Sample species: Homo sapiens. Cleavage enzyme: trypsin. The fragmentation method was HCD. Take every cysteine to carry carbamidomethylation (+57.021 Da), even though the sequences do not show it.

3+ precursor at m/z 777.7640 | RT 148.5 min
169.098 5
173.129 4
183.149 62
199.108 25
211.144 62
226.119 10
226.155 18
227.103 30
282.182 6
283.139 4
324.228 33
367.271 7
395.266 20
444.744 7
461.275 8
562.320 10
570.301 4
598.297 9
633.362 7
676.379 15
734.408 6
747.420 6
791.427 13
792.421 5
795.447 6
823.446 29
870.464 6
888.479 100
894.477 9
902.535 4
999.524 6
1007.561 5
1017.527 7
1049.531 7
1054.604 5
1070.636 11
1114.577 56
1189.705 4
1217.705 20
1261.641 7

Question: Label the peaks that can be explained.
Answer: {"169.098": "AP internal", "183.149": "a2", "199.108": "PE-CO internal", "211.144": "b2", "226.119": "PQ internal", "226.155": "PK internal", "227.103": "PE internal", "282.182": "LAP internal", "283.139": "PQG internal", "324.228": "b3", "367.271": "a4", "395.266": "b4", "444.744": "y10^2", "461.275": "y5", "562.320": "y6", "598.297": "PQGPAF internal", "633.362": "y7", "734.408": "y8", "791.427": "y9", "870.464": "y10-H2O", "888.479": "y10", "1017.527": "y11", "1070.636": "b11", "1114.577": "y12", "1189.705": "a12", "1217.705": "b12", "1261.641": "y13"}

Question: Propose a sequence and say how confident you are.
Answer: PLLAPKPQGPAFPEPGTATGSGIK
Conf.: high, 99%